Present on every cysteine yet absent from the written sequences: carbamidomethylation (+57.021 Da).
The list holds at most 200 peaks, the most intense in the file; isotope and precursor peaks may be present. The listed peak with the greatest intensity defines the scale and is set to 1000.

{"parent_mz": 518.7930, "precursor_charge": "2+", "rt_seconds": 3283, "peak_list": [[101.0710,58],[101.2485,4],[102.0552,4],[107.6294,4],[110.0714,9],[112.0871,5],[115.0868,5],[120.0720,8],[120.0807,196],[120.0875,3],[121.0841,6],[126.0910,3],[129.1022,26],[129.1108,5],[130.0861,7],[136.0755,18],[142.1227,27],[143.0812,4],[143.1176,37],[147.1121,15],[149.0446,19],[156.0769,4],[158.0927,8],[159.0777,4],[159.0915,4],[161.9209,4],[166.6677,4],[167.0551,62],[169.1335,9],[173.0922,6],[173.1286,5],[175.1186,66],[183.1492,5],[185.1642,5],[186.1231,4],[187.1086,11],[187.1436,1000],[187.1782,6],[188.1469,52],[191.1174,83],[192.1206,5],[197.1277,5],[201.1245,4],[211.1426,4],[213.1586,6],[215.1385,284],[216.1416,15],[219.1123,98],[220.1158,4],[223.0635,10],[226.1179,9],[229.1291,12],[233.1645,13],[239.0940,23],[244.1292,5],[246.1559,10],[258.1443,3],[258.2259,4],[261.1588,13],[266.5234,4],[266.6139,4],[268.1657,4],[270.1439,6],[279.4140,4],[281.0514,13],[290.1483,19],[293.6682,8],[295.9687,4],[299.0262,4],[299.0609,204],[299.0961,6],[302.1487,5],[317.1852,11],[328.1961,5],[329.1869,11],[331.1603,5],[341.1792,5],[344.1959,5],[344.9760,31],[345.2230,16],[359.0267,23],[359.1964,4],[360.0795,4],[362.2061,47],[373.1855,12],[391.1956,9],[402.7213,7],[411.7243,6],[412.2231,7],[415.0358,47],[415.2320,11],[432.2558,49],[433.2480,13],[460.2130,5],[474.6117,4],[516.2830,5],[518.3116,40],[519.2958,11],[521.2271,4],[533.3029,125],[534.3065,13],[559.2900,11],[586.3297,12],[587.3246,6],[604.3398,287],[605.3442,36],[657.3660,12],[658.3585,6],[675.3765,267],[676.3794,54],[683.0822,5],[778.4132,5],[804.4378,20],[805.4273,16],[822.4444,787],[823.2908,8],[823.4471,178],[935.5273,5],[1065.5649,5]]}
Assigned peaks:
175.1186 y1
246.1559 y2
345.2230 y3
432.2558 y4
533.3029 y5
604.3398 y6
675.3765 y7
822.4444 y8
411.7243 y8++
935.5273 y9
215.1385 b2
362.2061 b3
433.2480 b4
158.0927 y1-NH3
229.1291 y2-NH3
328.1961 y3-NH3
586.3297 y6-H2O
293.6682 y6-H2O++
657.3660 y7-H2O
329.1869 y7-H2O++
804.4378 y8-H2O
402.7213 y8-H2O++
197.1277 b2-H2O
344.1959 b3-H2O
415.2320 b4-H2O
187.1436 a2
115.0868 internal AA-CO
143.0812 internal AA
173.0922 internal AT
187.1086 internal SV
191.1174 internal FA-CO
219.1123 internal FA
226.1179 internal AAT-H2O
233.1645 internal IF-CO
244.1292 internal AAT
258.1443 internal SVA
261.1588 internal IF
290.1483 internal FAA
331.1603 internal AATS
391.1956 internal FAAT
112.0871 R-NH3 immonium
120.0807 F immonium
121.0841 F immonium M+1
188.1469 a2 M+1
192.1206 internal FA-CO M+1
216.1416 b2 M+1
220.1158 internal FA M+1
534.3065 y5 M+1
605.3442 y6 M+1
676.3794 y7 M+1
823.4471 y8 M+1
Sequences that fit:
  TIFAATSVAR [confident]
PTMs: none
Molecular formula: C46H77N13O14
Theoretical neutral mass: 1035.5713 Da
Bonds covered: 9 of 9
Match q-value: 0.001
Species: Marchantia polymorpha
Neutral mass: 1035.571 Da

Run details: Sample from Marchantia polymorpha. Peptides were generated by digestion with trypsin. Fragmentation was carried out by HCD, with Q Exactive Plus as the instrument.